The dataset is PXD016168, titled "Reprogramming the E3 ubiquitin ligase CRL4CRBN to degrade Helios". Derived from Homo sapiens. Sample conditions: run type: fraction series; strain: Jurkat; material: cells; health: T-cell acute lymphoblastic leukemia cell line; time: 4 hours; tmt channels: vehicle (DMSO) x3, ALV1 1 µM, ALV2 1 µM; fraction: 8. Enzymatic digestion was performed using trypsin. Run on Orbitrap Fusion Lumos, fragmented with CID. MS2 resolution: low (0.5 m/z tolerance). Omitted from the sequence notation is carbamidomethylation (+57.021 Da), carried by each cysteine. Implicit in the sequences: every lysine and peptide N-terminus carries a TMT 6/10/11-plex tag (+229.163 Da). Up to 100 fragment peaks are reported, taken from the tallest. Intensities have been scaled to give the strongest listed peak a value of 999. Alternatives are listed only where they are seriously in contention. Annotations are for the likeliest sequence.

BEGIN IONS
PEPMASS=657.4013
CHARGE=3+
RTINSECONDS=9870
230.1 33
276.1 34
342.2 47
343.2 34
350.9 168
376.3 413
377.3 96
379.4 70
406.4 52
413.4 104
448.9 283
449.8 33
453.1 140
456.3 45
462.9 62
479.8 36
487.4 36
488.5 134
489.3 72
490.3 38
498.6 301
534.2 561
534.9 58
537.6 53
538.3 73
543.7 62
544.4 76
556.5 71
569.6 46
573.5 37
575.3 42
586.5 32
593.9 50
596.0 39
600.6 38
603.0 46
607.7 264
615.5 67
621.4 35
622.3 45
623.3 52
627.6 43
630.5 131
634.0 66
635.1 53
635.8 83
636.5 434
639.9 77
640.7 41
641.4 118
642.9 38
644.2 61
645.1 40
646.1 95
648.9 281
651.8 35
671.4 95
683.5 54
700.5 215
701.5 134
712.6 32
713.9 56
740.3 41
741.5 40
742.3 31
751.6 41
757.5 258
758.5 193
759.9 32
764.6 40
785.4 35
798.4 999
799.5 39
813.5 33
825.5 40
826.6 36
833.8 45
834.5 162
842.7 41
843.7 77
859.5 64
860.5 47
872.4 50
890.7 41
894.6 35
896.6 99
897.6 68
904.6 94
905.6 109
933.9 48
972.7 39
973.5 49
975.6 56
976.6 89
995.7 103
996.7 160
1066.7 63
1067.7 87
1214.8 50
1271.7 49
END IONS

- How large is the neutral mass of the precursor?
  The m/z less the proton mass (1.00728), all multiplied by 3, is 1969.182 Da.

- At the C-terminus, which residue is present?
  Lysine [K].

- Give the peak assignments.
  376.3 y1 | 700.5 y4 | 350.9 y4^2 | 757.5 y5 | 904.6 y6 | 453.1 y6^2 | 975.6 y7 | 488.5 y7^2 | 573.5 y9^2 | 456.3 b2 | 712.6 b4 | 825.5 b5 | 413.4 b5^2 | 896.6 b6 | 448.9 b6^2 | 995.7 b7 | 498.6 b7^2 | 1066.7 b8 | 534.2 b8^2 | 607.7 b9^2 | 635.8 b10^2 | 798.4 b13^2 | 377.3 y1+i | 897.6 b6+i

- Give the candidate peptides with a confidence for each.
  ILQQLAVAM(ox)GPNIK
Conf.: 99%

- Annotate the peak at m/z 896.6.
  At m/z 896.6 the ion is b6, which denotes the first 6 residues (ILQQLA), charge 1+.

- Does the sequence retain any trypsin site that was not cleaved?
  No missed cleavages.

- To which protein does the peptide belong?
  Cytoskeleton-associated protein 5 (CKAP5, Q14008), residues 923 to 936.